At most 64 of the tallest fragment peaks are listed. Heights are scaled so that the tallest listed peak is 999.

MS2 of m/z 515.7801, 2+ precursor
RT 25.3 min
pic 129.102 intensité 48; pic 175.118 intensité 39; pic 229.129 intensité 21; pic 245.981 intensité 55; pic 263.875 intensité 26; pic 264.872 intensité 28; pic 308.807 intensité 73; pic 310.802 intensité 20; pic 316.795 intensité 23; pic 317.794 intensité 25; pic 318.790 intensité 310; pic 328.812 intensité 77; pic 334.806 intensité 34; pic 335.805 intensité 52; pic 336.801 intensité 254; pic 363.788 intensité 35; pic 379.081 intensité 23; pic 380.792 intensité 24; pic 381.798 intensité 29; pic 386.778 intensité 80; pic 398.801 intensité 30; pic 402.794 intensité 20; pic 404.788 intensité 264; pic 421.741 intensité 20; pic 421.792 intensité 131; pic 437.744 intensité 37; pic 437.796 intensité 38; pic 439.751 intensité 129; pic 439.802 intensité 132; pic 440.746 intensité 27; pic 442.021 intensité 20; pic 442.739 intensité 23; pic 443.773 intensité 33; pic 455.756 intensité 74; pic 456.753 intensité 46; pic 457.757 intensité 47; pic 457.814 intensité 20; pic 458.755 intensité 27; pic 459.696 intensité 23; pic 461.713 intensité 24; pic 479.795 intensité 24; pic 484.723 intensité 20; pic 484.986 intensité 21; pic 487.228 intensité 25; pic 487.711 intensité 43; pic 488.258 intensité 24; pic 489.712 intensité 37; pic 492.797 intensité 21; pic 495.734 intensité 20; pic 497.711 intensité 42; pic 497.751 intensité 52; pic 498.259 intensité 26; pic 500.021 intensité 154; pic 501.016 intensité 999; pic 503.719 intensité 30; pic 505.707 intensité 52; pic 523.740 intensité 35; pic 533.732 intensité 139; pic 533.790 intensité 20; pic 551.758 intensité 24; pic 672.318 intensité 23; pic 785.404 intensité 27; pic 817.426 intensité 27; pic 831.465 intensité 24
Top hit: GRNWSAIAR
Certainty: highly likely
Modifications: none | Elemental formula: C44H71N17O12 | Error: -1.1 ppm | Intensity explained: 3% | Backbone bonds with an ion: 4 of 8 | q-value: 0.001 | Taxon: Homo sapiens | Residues the ladder does not order: G1-R2, N3-A6
Peak identities: 175.118 y1+, 817.426 y7+, 672.318 b6+, 785.404 b7+, 229.129 y2-NH3+

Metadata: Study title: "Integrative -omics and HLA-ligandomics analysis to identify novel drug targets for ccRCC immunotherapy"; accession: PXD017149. The sample was taken from Homo sapiens. Sample conditions: material: tumor tissue; clinical group: clear cell renal cell carcinoma; extract: HLA class I peptides (W6/32 immunoprecipitation). There was no protease digestion in this experiment. These are HCD spectra acquired on LTQ Orbitrap.